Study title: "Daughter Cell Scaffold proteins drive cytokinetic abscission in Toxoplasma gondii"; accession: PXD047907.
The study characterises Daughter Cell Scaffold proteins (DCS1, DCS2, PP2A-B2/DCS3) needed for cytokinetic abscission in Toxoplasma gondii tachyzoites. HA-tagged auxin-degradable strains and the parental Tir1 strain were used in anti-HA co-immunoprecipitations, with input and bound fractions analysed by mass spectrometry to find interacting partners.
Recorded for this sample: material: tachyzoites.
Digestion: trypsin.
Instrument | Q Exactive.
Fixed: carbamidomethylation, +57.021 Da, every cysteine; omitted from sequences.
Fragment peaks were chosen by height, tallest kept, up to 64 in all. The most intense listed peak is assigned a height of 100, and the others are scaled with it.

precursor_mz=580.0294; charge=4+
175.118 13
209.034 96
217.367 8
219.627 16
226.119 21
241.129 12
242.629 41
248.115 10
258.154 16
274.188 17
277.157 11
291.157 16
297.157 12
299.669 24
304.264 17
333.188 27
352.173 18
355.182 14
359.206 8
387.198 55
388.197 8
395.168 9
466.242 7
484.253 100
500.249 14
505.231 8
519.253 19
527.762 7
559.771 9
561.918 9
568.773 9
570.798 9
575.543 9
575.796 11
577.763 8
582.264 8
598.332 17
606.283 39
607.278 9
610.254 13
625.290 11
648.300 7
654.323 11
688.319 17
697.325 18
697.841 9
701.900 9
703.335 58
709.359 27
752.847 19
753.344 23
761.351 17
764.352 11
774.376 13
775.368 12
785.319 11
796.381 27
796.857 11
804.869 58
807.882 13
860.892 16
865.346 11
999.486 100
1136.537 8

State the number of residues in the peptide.
Peptide length = 21 residues.

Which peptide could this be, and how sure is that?
TREPPQSQEQHPQAPSGEGTR
P(correct): 0.99
Alternative assignments: none found

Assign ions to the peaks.
175.118 [y1]; 333.188 [y3]; 519.253 [y5]; 606.283 [y6]; 703.335 [y7]; 352.173 [y7^2]; 774.376 [y8]; 999.486 [y10]; 500.249 [y10^2]; 1136.537 [y11]; 568.773 [y11^2]; 697.325 [y13^2]; 761.351 [y14^2]; 804.869 [y15^2]; 258.154 [b2]; 387.198 [b3]; 484.253 [b4]; 242.629 [b4^2]; 291.157 [b5^2]; 709.359 [b6]; 355.182 [b6^2]; 796.381 [b7]; 807.882 [b14^2]; 559.771 [y11-H2O^2]; 688.319 [y13-H2O^2]; 752.847 [y14-NH3^2]; 241.129 [b2-NH3]; 466.242 [b4-H2O]; 359.206 [a3]; 226.119 [int PQ]; 297.157 [int PQA]; 395.168 [int EQH]; 753.344 [y14-NH3^2 13C]

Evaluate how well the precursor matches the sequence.
The calculated m/z comes out at 580.0284, for an error of +1.8 ppm.

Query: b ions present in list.
b2, b3, b4, b5, b6, b7 and b14.

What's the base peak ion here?
m/z 999.486: y10, the last 10 residues (PQAPSGEGTR), charge 1+.

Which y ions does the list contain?
y1, y3, y5, y6, y7, y8, y10, y11, y13, y14 and y15.